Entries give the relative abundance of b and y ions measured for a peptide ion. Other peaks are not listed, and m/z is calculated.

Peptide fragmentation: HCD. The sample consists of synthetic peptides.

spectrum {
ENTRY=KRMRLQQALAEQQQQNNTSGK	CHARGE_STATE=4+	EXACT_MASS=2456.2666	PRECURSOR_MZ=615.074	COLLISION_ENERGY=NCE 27
m/z	Height	Ion
147.113	0.04	y1
204.134	0.09	y2
291.166	0.13	y3
310.654	0.01	y6++
338.199	0.02	b8+++
374.683	0.04	y7++
375.894	0.01	b9+++
392.214	0.09	y4
399.573	0.04	b10+++
438.712	0.04	y8++
442.587	0.10	b11+++
471.277	0.01	b7++
485.273	0.13	b12+++
502.741	0.04	y9++
506.257	0.08	y5
506.795	0.07	b8++
527.960	0.12	b13+++
563.337	0.30	b9++
566.771	0.02	y10++
570.646	0.10	b14+++
598.856	0.64	b10++
613.332	0.07	b15+++
620.300	0.28	y6
663.377	1.00	b11++
689.361	0.03	b17+++
723.043	0.03	b18+++
727.406	0.67	b12++
748.358	0.26	y7
791.436	0.27	b13++
855.465	0.11	b14++
876.417	0.17	y8
919.494	0.02	b15++
1004.476	0.04	y9
}

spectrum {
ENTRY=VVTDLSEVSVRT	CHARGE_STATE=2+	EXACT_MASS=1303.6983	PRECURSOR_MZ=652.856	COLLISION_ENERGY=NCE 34
m/z	Height	Ion
120.066	0.01	y1
199.144	1.00	b2
276.167	0.15	y2
300.192	0.11	b3
375.235	0.08	y3
389.209	0.01	y7++
415.219	0.18	b4
445.751	0.01	y8++
462.267	0.40	y4
528.303	0.03	b5
553.788	0.01	y10++
561.336	0.38	y5
593.327	0.01	b11++
603.322	0.01	y11++
615.335	0.01	b6
690.378	0.29	y6
744.377	0.01	b7
777.410	0.88	y7
890.494	0.42	y8
1005.521	0.36	y9
1106.569	0.98	y10
1205.637	0.06	y11
}

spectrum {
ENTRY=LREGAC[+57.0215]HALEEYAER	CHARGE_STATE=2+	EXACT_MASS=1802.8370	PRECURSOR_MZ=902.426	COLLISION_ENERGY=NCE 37
m/z	Height	Ion
175.119	1.00	y1
270.192	0.14	b2
375.199	0.07	y3
399.235	0.04	b3
412.695	0.28	b7++
448.214	0.49	b8++
504.756	0.26	b9++
527.294	0.05	b5
538.262	0.57	y4
559.267	0.06	y9++
569.277	0.39	b10++
633.798	0.68	b11++
667.305	0.40	y5
687.324	0.14	b6
703.312	0.07	y12++
715.330	0.16	b12++
796.347	0.26	y6
824.383	0.15	b7
895.420	0.24	b8
909.431	0.37	y7
980.468	0.60	y8
1008.504	0.15	b9
1117.527	0.26	y9
1137.547	0.22	b10
1266.590	0.25	b11
1277.558	0.15	y10
1405.616	0.20	y12
1534.659	0.19	y13
1629.733	0.08	b14
}

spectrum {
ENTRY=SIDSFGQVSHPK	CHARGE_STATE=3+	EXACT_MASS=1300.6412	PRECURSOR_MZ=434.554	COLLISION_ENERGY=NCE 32
m/z	Height	Ion
147.113	0.54	y1
191.116	0.05	y3++
201.123	0.45	b2
244.166	1.00	y2
284.166	0.05	y5++
316.150	0.11	b3
376.706	0.06	y7++
381.224	0.16	y3
403.182	0.05	b4
450.240	0.18	y8++
468.257	0.48	y4
493.756	0.06	y9++
551.270	0.10	y10++
567.325	0.50	y5
695.383	0.14	y6
752.405	0.91	y7
899.473	0.13	y8
}

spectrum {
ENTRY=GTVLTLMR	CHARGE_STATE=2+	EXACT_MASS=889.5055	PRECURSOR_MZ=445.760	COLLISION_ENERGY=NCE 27
m/z	Height	Ion
159.076	0.11	b2
175.119	0.51	y1
258.145	0.10	b3
306.159	0.08	y2
419.243	0.22	y3
520.291	1.00	y4
633.375	1.00	y5
732.444	0.34	y6
}

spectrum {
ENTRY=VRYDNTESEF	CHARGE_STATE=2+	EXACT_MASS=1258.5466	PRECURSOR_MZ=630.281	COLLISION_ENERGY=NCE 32
m/z	Height	Ion
166.086	0.82	y1
256.177	0.09	b2
295.129	0.06	y2
375.182	0.06	b6++
382.161	0.05	y3
419.240	0.03	b3
439.704	0.02	b7++
483.220	0.04	b8++
534.267	0.28	b4
648.310	0.29	b5
749.358	0.34	b6
878.400	1.00	b7
965.432	0.58	b8
1094.475	0.69	b9
}

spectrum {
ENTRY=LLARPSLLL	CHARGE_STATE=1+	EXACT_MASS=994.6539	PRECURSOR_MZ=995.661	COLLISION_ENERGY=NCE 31
m/z	Height	Ion
227.175	0.09	b2
298.213	0.09	b3
454.314	0.80	b4
542.355	0.30	y5
698.456	0.08	y6
864.567	0.27	b8
882.577	1.00	y8
}

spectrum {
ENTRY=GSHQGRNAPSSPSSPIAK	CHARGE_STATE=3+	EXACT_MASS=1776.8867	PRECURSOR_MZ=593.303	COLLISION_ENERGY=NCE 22
m/z	Height	Ion
282.120	0.21	b3
350.205	0.19	y7++
404.694	1.00	b8++
410.178	0.29	b4
453.220	0.19	b9++
485.764	0.34	y10++
540.253	0.65	b11++
684.865	0.76	y14++
699.404	0.55	y7
748.894	0.51	y15++
808.381	0.33	b8
873.468	0.24	y9
970.520	0.30	y10
}

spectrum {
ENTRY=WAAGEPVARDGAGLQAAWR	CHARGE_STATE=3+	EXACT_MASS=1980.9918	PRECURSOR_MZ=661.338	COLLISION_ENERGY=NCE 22
m/z	Height	Ion
175.119	0.01	y1
258.124	0.20	b2
316.169	0.01	y5++
329.161	0.07	b3
361.198	0.01	y2
432.235	0.01	y3
503.272	0.01	y4
515.225	0.08	b5
527.259	0.01	b10++
555.770	0.01	b11++
591.289	0.01	b12++
600.815	0.01	y11++
619.799	0.01	b13++
631.331	0.02	y5
636.334	0.01	y12++
676.341	0.01	b14++
685.868	0.01	y13++
711.346	0.01	b7
734.394	0.56	y14++
740.371	0.01	b15++
744.415	0.01	y6
775.889	0.01	b16++
782.383	0.01	b8
798.916	1.00	y15++
801.437	0.02	y7
811.408	0.01	b17++
827.426	0.28	y16++
862.945	0.74	y17++
898.464	0.22	y18++
904.447	0.01	b18++
929.495	0.01	y9
1044.522	0.01	y10
}

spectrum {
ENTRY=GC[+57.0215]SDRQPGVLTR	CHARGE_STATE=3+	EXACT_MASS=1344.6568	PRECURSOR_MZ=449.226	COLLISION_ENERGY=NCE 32
m/z	Height	Ion
175.119	0.18	y1
195.129	0.01	y3++
218.059	0.11	b2
244.663	0.01	y4++
276.167	0.06	y2
288.613	0.01	b5++
305.091	0.01	b3
321.700	0.09	y6++
352.643	0.01	b6++
389.251	0.21	y3
401.169	0.01	b7++
429.680	0.01	b8++
463.780	0.22	y8++
488.319	0.10	y4
521.294	0.11	y9++
535.756	0.13	b10++
545.341	0.18	y5
564.810	1.00	y10++
576.219	0.04	b5
642.393	0.20	y6
644.825	0.01	y11++
704.278	0.07	b6
770.452	0.02	y7
801.331	0.01	b7
858.352	0.03	b8
}

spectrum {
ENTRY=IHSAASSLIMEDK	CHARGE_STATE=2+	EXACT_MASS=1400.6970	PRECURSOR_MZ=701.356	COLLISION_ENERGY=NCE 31
m/z	Height	Ion
147.113	0.08	y1
251.150	1.00	b2
262.140	0.18	y2
338.182	0.16	b3
384.206	0.01	b8++
391.182	0.07	y3
409.219	0.04	b4
440.748	0.01	b9++
480.257	0.05	b5
522.223	0.29	y4
567.289	0.02	b6
635.307	0.12	y5
644.814	0.59	y12++
654.321	0.04	b7
748.391	0.04	y6
767.405	0.09	b8
835.423	0.06	y7
880.489	0.07	b9
922.455	0.13	y8
993.492	0.16	y9
1011.529	0.02	b10
1064.529	0.23	y10
1140.572	0.01	b11
1151.561	0.94	y11
1255.599	0.01	b12
1288.620	0.01	y12
}